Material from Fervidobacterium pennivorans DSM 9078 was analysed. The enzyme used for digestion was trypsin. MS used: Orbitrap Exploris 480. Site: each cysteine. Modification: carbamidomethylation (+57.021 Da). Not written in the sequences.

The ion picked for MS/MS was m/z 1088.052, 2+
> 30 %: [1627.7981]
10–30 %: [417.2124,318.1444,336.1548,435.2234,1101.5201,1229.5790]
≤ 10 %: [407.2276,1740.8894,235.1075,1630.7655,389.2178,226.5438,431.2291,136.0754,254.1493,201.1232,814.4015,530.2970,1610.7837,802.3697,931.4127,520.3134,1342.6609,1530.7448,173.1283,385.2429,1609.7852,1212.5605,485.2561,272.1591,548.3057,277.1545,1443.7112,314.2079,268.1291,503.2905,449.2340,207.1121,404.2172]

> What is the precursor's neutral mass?
Taking the proton mass 1.00728 off the m/z and then multiplying by 2 gives 2174.089 Da.

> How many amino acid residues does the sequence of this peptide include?
Peptide length = 19 residues.

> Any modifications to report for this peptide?
No, none to report.

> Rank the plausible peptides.
YATVIPSTIQGLETSEYFR (confidence 99%)

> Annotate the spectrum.
802.3697  y6
931.4127  y7
1101.5201  y9
1229.5790  y10
1342.6609  y11
1443.7112  y12
1530.7448  y13
1627.7981  y14
814.4015  y14 2+
1740.8894  y15
235.1075  b2
336.1548  b3
435.2234  b4
548.3057  b5
1212.5605  y10-NH3
1609.7852  y14-H2O
318.1444  b3-H2O
417.2124  b4-H2O
530.2970  b5-H2O
207.1121  a2
407.2276  a4
520.3134  a5
173.1283  int. TV-CO
201.1232  int. TV
254.1493  int. ATV-H2O
272.1591  int. ATV
314.2079  int. TVI
385.2429  int. ATVI
136.0754  Imm-Y
1610.7837  y14-H2O isotope